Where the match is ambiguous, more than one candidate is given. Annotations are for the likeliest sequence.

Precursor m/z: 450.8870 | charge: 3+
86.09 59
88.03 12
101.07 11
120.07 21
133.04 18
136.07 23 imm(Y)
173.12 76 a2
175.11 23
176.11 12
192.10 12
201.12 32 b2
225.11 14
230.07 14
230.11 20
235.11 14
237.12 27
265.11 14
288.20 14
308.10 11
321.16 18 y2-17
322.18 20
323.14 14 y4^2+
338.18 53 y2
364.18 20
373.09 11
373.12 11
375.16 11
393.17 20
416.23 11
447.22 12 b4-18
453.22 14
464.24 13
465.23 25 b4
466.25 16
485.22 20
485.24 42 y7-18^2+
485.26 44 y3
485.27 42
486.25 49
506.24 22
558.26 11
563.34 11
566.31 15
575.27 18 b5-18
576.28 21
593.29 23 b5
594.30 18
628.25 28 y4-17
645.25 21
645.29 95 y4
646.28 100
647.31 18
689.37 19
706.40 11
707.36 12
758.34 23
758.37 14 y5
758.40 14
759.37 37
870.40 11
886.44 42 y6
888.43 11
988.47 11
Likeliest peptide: SLYTQLC(cam)FYR (99%)
Elemental formula: C62H91N15O17S
Precursor error: -3.4 ppm
Explained intensity: 37%
Protein match: DNA polymerase alpha catalytic subunit (POLA1, P09884)
Location: 1387-1396
Precursor neutral mass: 1349.639 Da
Residues whose order the peaks leave open: S1-L2, Y3-T4, Y9-R10

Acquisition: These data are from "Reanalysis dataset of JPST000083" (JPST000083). Source organism: Homo sapiens. Sample conditions: strain: 414C2 induced pluripotent stem cell line; material: cells. Digested with trypsin. The mass spectrometer was TripleTOF 5600.